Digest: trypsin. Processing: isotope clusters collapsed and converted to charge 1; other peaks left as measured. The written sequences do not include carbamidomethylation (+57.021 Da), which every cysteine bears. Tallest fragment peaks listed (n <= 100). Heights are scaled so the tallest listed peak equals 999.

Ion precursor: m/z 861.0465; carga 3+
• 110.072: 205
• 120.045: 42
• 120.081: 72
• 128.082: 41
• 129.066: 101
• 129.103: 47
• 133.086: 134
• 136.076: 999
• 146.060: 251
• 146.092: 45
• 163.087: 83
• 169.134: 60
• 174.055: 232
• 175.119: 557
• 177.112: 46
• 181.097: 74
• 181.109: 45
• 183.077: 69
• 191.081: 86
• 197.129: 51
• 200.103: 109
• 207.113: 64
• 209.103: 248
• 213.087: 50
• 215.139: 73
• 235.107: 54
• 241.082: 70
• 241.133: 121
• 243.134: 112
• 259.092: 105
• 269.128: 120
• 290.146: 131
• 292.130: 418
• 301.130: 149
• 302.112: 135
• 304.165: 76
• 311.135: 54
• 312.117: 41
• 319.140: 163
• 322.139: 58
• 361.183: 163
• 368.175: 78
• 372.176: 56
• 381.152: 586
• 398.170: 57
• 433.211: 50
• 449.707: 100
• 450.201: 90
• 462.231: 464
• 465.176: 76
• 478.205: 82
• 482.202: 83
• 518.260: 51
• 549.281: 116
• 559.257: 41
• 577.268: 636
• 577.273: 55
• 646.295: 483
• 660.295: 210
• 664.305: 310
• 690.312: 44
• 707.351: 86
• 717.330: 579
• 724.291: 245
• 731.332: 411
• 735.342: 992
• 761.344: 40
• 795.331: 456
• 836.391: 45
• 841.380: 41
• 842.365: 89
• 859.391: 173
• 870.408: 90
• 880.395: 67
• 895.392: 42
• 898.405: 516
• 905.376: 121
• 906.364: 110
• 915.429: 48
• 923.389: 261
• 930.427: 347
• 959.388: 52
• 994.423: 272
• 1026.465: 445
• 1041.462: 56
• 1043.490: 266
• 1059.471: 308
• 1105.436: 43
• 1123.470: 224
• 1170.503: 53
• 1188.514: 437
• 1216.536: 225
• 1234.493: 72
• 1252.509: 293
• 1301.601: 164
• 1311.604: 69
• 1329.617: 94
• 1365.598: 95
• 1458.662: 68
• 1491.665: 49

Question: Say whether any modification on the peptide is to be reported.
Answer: Yes, namely oxidation to kynurenine on W11 and oxidation on M18.

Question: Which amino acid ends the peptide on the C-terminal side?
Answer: Arginine, written R.

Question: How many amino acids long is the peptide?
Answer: Length: 23 residues.

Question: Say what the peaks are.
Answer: 110.072: imm(H); 129.066: internal AG; 136.076: imm(Y); 169.134: internal PV-CO; 175.119: y1; 181.097: y3++; 181.109: a2; 191.081: b4++; 197.129: internal PV; 200.103: internal AQ; 207.113: internal AY-CO; 209.103: b2; 213.087: internal DP; 215.139: internal LE-CO; 235.107: internal AY; 241.082: internal EE-H2O; 243.134: internal LE; 259.092: internal EE; 290.146: y2; 292.130: internal YQ; 304.165: internal W(+3.99)L; 319.140: internal QW(+3.99); 322.139: internal SAY; 361.183: y3; 368.175: b8++; 372.176: internal LEE; 381.152: b4; 398.170: y7++; 433.211: internal W(+3.99)LE; 449.707: b9++; 450.201: internal SAYQ; 462.231: y4; 478.205: b5; 482.202: internal YQW(+3.99); 518.260: internal PVSAY; 549.281: a6; 559.257: b6-H2O; 577.273: b6; 646.295: b7-H2O; 660.295: y6-CH4SO; 664.305: b7; 707.351: a8; 717.330: b8-H2O; 724.291: y6; 731.332: y7-CH4SO; 735.342: b8; 795.331: y7; 842.365: y14++; 859.391: y8-CH4SO; 870.408: a9; 880.395: b9-H2O; 898.405: b9; 905.376: y8-H2O; 906.364: y8-NH3; 923.389: y8; 930.427: y9-CH4SO; 994.423: y9; 1026.465: b10; 1059.471: y10-CH4SO; 1123.470: y10; 1188.514: y11-CH4SO; 1216.536: b11; 1234.493: y11-H2O; 1252.509: y11; 1301.601: y12-CH4SO; 1311.604: b12-H2O; 1329.617: b12; 1365.598: y12; 1458.662: b13; 1491.665: y13-CH4SO

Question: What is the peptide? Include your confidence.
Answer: HAGDPVSAYQW(+3.99)LEEAQAM(+15.99)DTADR
Estimated confidence: 90%
Runners-up: nothing close

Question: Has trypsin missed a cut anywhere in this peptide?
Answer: The peptide contains none.

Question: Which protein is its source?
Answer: N-alpha-acetyltransferase 15, NatA auxiliary subunit (LOC118271157, A0A9R0DSH6, Spodoptera frugiperda), residues 420 to 442 (shared; other genes: 3).

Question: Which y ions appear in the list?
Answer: y1, y2, y3, y4, y6, y7, y8, y9, y10, y11, y12 and y14.